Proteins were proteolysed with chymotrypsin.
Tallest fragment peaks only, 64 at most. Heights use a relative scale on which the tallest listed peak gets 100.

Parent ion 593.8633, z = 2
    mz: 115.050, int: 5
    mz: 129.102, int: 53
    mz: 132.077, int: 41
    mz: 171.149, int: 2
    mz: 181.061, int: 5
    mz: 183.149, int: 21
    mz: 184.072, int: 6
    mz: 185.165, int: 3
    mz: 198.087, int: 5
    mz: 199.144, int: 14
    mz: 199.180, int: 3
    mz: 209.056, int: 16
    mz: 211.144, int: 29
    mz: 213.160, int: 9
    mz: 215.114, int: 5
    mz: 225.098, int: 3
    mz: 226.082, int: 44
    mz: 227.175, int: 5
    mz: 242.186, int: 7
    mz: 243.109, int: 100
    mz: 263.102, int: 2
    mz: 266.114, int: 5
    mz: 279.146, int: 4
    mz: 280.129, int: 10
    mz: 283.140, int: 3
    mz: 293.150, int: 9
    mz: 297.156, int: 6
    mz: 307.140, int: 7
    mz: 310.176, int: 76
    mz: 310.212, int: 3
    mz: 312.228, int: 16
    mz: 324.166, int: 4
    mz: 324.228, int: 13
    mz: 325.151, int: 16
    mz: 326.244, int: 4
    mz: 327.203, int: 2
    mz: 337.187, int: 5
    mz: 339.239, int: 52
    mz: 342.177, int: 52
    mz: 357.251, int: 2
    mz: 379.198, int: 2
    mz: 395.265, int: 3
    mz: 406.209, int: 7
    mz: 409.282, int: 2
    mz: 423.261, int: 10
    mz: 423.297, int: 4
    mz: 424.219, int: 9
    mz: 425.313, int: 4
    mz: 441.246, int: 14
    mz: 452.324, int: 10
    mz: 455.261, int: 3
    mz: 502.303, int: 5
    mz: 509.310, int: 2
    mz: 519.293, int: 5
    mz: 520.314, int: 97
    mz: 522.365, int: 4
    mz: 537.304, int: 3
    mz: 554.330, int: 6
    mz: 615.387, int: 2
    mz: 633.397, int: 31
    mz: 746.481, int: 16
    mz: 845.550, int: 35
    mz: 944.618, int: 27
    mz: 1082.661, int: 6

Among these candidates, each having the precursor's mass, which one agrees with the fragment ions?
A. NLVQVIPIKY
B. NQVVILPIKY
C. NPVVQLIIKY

Choose B, NQVVILPIKY.

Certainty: firm
Peak identities: 171.149 is internal-VV-CO, 183.149 is internal-LP-CO, 185.165 is internal-VI-CO, 199.144 is internal-VV, 199.180 is internal-IL-CO, 211.144 is internal-LP, 213.160 is internal-VI, 215.114 is a(2), 225.098 is b(2)-H2O, 226.082 is b(2)-NH3, 227.175 is internal-IL, 242.186 is internal-IK, 243.109 is b(2), 293.150 is y(2)-NH3, 310.176 is y(2), 312.228 is internal-VVI, 324.166 is b(3)-H2O, 324.228 is internal-ILP, 325.151 is b(3)-NH3, 326.244 is internal-VIL, 327.203 is internal-QVV, 339.239 is internal-PIK, 342.177 is b(3), 423.261 is y(3), 423.297 is internal-VILP, 424.219 is b(4)-NH3, 425.313 is internal-VVIL, 441.246 is b(4), 452.324 is internal-LPIK, 502.303 is y(4)-H2O, 520.314 is y(4), 537.304 is b(5)-NH3, 554.330 is b(5), 633.397 is y(5), 746.481 is y(6), 845.550 is y(7), 944.618 is y(8)